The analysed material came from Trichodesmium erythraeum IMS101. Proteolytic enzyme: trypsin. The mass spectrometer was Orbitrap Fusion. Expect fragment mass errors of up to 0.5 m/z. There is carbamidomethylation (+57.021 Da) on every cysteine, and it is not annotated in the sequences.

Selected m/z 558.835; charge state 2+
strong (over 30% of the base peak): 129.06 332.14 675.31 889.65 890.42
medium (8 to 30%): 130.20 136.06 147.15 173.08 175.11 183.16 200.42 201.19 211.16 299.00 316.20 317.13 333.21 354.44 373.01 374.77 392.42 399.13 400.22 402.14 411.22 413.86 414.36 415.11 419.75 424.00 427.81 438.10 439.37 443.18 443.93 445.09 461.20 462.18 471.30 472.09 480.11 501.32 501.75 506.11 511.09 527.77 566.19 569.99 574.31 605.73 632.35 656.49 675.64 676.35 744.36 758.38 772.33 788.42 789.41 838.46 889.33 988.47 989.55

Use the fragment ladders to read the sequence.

In neutral form, the 2+ precursor at m/z 558.835 has a mass of 1115.655 Da.

y fragments, read from the C-terminus, starting with one water and one proton (19.018):
y1 147.15: +128.13 = K/Q
y3 332.14: +184.99 = a mass that would fit A + N, or G + K/Q
y4 461.20: +129.06 = E
y5 574.31: +113.11 = L/I
y6 675.31: +101.00 = T
y7 788.42: +113.11 = L/I
y8 889.65: +101.23 = T
y9 988.47: +98.82 = V
From the last y ion to the whole peptide (MH+): 128.19 = K/Q

Reading, N- to C-terminus: (K/Q)VTLTLE[gap 184.99](K/Q) (unresolved stretches are given as masses). Each L may be isoleucine.

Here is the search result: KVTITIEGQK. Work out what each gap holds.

GQ accounts for the 184.99 gap (calc. 185.080).
Whole peptide: calculated 1115.655 Da, measured 1115.655.

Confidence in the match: 99%
Explained peaks: y1-H2O (129.06), y1 (147.15), b2-NH3 (211.16), y3 (332.14), a4 (414.36), y4-H2O (443.18), y4 (461.20), y5 (574.31), b6 (656.49), y6 (675.31), y7 (788.42), y7 iso1 (789.41), y8 (889.65), y9 (988.47)